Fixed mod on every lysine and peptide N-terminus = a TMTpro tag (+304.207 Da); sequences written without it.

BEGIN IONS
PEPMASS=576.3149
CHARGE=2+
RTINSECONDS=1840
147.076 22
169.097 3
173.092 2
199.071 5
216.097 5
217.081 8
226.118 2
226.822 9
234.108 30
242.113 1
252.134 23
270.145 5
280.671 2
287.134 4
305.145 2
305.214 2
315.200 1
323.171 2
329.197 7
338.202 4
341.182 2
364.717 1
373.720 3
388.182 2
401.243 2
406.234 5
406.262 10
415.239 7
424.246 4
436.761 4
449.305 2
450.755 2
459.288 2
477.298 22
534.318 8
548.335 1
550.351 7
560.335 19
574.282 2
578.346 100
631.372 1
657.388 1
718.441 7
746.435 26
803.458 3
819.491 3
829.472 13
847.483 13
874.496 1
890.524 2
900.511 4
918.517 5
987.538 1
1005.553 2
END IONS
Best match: TATPATASQ, probability 0.99
PTMs: only the fixed ones
Molecular formula: C42[13C]7H83N11[15N]2O18
Precursor error: -0.2 ppm
Share of listed intensity explained: 82%
Cleavages seen: 7 of 8
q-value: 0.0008
Identified fragments: 578.346 = b3, 234.108 = y2, 746.435 = b5, 252.134 = ATP-H2O internal, 477.298 = b2, 147.076 = y1, 560.335 = b3-H2O, 847.483 = b6, 829.472 = b6-H2O, 406.262 = b1, 217.081 = y2-NH3, 550.351 = a3, 718.441 = a5, 216.097 = y2-H2O, 918.517 = b7, 270.145 = ATP internal, 287.134 = y3-H2O, 900.511 = b7-H2O, 819.491 = a6, 169.097 = PA internal, 459.288 = b2-H2O, 388.182 = y4-H2O, 890.524 = a7, 305.214 = cleaved tag, 449.305 = a2, 305.145 = y3, 1005.553 = b8, 173.092 = AT internal, 341.182 = ATPA internal, 574.282 = y6, 987.538 = b8-H2O, 657.388 = b4-H2O

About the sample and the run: Digestion enzyme: trypsin. These spectra were measured on Orbitrap Fusion Lumos.